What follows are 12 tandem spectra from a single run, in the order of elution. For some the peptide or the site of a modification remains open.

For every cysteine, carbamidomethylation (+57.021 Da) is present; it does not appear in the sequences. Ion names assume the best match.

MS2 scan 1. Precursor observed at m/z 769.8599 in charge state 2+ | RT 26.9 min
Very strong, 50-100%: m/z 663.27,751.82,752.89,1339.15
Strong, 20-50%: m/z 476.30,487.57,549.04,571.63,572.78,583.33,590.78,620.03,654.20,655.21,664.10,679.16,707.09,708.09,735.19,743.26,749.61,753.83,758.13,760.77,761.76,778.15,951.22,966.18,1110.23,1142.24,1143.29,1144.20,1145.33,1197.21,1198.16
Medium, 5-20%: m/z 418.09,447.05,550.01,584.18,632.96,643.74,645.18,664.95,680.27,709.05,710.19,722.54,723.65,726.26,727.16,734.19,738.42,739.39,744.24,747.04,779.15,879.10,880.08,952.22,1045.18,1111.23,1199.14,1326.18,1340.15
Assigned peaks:
y4 418.09
y5 +M 549.04
y6 +A 620.03
y7 +S 707.09
y8 +A 778.15
y9 +T 879.10
y10 +S 966.18
y12 +GS 1110.23
y13 +S 1197.21
y14^2 +Q 663.27
precursor-H2O^2 760.77
y8 13C 779.15
y12 13C 1111.23
y13 13C 1198.16
Plausible peptides:
* NVQSGSSTASAMGDVK (confidence 99%)
Modified residues: none
Precursor mass error: +0.7 ppm

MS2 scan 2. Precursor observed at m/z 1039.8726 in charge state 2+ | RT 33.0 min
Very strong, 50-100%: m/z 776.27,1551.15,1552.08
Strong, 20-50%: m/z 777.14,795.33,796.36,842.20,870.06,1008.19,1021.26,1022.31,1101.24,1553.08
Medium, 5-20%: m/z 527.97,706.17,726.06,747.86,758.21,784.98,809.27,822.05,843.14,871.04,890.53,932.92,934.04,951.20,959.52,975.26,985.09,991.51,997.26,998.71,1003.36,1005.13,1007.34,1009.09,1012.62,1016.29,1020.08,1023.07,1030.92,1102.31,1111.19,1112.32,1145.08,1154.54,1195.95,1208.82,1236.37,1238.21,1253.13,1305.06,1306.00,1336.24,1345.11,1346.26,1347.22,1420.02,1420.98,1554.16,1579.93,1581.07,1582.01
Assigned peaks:
y6 726.06
y7-H2O 795.33
b12-NH3 1336.24
precursor-H2O^2 1030.92
y7-H2O 13C 796.36
Plausible peptides:
* VNDGICDCCDGSDEYDGK (confidence 90%)
Modified residues: only the fixed ones
Precursor mass error: +0.3 ppm

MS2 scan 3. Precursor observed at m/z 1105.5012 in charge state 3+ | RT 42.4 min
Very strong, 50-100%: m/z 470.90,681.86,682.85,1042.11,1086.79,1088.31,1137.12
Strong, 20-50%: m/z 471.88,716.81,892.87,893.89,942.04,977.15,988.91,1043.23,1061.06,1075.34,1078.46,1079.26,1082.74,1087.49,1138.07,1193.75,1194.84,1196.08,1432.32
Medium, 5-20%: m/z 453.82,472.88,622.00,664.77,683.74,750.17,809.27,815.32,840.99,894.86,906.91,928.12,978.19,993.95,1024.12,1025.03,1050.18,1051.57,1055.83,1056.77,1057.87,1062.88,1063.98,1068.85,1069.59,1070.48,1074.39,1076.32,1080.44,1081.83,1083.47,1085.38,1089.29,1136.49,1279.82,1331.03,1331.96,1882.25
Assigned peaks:
y13 1432.32
y13^2 716.81
y15^2 +NA 809.27
y18^2 +DDE 988.91
y20^2 +QA 1088.31
y21^2 +P 1137.12
y22^2 +N 1193.75
b5 470.90
b9 928.12
b10 +N 1042.11
b18^2 942.04
y9-NH3 977.15
b5-NH3 or y8^2 453.82
y19^2 or b10-H2O 1024.12
b10 13C 1043.23
Plausible peptides:
* QAEAAESQLNPQADDENAPQVNSSVETETNK (confidence 90%)
Modified residues: none
Precursor mass error: -0.0 ppm

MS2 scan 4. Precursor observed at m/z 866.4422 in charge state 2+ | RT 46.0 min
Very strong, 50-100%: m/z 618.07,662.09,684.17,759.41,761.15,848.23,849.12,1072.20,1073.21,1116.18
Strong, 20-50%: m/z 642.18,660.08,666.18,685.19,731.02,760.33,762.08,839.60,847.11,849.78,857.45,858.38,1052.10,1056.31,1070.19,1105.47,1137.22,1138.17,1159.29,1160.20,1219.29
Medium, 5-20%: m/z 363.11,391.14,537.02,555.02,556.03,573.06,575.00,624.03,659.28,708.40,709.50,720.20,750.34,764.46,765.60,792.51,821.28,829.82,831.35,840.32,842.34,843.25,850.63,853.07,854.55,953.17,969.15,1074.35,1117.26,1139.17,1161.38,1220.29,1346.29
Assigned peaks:
y6 662.09
y7 +V 761.15
y10 +PTI 1072.20
y11 +S 1159.29
y15^2 759.41
b6 573.06
b7 +S 660.08
b6-H2O 555.02
b7-H2O 642.18
precursor-H2O^2 857.45
y7 13C 762.08
y11 13C 1160.20
Plausible peptides:
* TLTAGESPTIVDTDVGR (confidence 90%)
Modified residues: none
Precursor mass error: +0.7 ppm

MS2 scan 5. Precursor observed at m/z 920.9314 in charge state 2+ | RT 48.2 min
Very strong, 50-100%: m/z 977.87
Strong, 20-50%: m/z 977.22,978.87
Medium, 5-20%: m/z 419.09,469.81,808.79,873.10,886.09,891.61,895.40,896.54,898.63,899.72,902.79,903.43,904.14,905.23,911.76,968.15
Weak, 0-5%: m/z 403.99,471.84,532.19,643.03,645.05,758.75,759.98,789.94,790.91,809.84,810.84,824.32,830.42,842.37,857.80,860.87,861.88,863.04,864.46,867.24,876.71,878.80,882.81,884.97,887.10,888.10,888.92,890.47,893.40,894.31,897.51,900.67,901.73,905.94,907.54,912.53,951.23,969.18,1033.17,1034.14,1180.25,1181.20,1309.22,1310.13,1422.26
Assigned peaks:
y4 419.09
y11 1180.25
b5 403.99
b8-H2O 643.03
precursor-H2O^2 911.76
y11 13C 1181.20
Plausible peptides:
* TGGTSGAEFDGTDLIGNTK (confidence 90%)
Modified residues: none
Precursor mass error: -0.2 ppm

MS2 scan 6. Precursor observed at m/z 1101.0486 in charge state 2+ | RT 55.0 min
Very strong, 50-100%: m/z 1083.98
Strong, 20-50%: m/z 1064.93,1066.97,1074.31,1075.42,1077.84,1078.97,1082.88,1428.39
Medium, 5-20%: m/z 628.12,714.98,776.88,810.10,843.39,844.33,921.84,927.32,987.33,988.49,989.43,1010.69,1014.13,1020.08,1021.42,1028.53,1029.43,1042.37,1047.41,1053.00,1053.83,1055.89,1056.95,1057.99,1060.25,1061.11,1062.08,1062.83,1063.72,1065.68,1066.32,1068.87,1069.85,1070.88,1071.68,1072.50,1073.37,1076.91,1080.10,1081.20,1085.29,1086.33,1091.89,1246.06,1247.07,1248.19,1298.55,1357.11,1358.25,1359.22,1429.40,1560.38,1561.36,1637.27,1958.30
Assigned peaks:
b9 987.33
precursor-H2O^2 1091.89
Plausible peptides:
* SHGPYVCGETVTAVDLSLAPK (confidence 90%)
Modified residues: only the fixed ones
Precursor mass error: -0.4 ppm

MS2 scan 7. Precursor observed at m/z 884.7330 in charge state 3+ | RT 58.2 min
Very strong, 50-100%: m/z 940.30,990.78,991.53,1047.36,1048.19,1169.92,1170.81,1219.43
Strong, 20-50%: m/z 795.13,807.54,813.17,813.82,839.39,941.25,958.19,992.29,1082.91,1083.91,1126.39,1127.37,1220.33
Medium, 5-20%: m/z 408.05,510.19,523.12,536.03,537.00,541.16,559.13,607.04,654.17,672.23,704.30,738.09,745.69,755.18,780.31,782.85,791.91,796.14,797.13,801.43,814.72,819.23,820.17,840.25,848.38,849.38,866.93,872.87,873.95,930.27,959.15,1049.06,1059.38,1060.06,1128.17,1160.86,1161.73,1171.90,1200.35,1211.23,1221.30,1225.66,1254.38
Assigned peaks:
y9^2 510.19
y12^2 +CLD 704.30
y14^2 +ET 819.23
y16^2 +NQ 940.30
y17^2 +T 990.78
y18^2 +I 1047.36
y19^2 +A 1082.91
y20^2 +S 1126.39
y21^2 +S 1169.92
y22^2 +V 1219.43
b6 559.13
b7 +I 672.23
y21-H2O^2 1160.86
Plausible peptides:
* TLVSSAITNQETCLDGFSHDDADR (confidence 99%)
Modified residues: only the fixed ones
Precursor mass error: +0.1 ppm

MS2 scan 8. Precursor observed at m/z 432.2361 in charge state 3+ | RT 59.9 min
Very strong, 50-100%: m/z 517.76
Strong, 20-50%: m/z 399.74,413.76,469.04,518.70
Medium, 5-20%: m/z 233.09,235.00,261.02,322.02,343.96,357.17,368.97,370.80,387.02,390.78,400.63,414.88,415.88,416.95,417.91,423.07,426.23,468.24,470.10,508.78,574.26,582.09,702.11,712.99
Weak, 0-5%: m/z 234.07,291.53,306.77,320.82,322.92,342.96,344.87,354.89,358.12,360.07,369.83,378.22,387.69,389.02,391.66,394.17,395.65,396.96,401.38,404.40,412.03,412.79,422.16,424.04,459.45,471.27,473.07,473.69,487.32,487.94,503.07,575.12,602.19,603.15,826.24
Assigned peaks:
y2 +FR 322.02
y3 +F 469.04
y3^2 235.00
y4 +L 582.09
y6^2 +DT 399.74
y8^2 +VH 517.76
y9^2 +L 574.26
b2 +FL 261.02
b3 +V 360.07
b7 826.24
b7^2 413.76
y8-H2O^2 508.78
precursor-H2O^3 426.23
y3 13C 470.10
Plausible peptides:
* FLVHDTLFFR (confidence 99%)
Modified residues: none
Precursor mass error: -0.4 ppm

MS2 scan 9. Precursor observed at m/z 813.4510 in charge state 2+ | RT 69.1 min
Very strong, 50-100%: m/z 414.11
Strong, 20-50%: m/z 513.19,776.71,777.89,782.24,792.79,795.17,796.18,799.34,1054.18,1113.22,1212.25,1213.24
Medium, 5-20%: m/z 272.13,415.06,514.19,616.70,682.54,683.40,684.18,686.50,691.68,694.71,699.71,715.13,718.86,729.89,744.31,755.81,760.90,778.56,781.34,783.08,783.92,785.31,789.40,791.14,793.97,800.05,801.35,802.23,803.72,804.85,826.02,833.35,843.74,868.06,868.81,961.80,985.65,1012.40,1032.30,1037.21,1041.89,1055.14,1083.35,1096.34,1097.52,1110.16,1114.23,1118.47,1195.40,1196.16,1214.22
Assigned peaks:
y4 414.11
y5 +V 513.19
y10 1054.18
b10 1113.22
b11 +V 1212.25
y10-NH3 1037.21
b10-NH3 1096.34
b11-NH3 1195.40
y4 13C 415.06
y5 13C 514.19
y10 13C 1055.14
b10-NH3 13C 1097.52
b10 13C 1114.23
Plausible peptides:
* MVDILNEQGIVPGIK (confidence 90%)
Modified residues: none
Precursor mass error: +1.0 ppm

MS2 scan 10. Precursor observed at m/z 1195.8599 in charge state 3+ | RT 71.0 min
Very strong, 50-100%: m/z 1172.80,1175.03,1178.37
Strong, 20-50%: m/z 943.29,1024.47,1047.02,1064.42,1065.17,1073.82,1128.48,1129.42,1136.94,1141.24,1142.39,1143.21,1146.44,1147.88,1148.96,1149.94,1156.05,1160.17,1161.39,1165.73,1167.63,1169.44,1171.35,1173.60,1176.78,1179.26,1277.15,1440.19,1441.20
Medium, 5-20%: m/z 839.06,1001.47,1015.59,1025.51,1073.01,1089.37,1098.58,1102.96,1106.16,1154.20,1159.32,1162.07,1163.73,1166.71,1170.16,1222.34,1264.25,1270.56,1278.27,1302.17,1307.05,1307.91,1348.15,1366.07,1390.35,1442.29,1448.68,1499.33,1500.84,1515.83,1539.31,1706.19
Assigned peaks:
y19^2 1142.39
y20^2 +A 1178.37
y22^2 +PS 1270.56
y23^2 +R 1348.15
y25^2 +SN 1448.68
y26^2 +T 1499.33
b21^2 1073.82
b31^2 1706.19
Plausible peptides:
* GNQSSDTSNRPSAPQFDDAAVYENDIEEEMIR (confidence 90%)
Modified residues: none
Precursor mass error: -0.5 ppm

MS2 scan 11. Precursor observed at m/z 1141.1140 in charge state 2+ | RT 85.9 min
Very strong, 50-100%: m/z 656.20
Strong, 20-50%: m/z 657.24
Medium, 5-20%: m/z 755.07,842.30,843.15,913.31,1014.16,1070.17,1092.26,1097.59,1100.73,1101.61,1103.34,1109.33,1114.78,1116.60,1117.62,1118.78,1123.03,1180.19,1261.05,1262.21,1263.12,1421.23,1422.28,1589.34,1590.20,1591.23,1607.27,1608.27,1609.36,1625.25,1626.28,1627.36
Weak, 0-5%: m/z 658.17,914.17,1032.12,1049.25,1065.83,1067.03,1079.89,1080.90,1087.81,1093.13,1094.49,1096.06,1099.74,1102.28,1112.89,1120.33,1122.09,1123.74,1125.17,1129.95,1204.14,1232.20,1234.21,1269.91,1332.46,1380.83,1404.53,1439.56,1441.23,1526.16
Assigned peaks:
y6 656.20
y8 +SV 842.30
y9 +A 913.31
y11 +ST 1101.61
b10 1049.25
b14 1439.56
y6 13C 657.24
y8 13C 843.15
y9 13C 914.17
Plausible peptides:
* IIMGSVADYVMSTASVPVTIVK (confidence 90%)
Modified residues: none
Precursor mass error: +1.1 ppm

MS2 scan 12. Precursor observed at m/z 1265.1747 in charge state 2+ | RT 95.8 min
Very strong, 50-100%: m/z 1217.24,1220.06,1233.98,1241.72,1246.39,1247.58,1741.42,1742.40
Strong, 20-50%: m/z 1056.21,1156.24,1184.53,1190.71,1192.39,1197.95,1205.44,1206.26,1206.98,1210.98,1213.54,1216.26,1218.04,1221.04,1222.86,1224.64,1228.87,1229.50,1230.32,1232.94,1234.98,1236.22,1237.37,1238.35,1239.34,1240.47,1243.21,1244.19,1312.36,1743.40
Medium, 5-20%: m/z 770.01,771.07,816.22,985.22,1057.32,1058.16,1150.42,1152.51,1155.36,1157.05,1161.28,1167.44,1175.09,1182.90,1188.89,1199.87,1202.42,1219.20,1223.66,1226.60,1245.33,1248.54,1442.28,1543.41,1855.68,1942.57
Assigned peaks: -
Plausible peptides:
* EGVCAASLPTTMGVVAGLLVQNTLK (confidence 70%)
* anything else (confidence 30%)

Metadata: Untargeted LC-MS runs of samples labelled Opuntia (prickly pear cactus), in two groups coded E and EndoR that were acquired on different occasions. The proteins underwent trypsin digestion. Ions fragmented via CID. Fragments were measured at unit resolution, so match them within 0.5 m/z.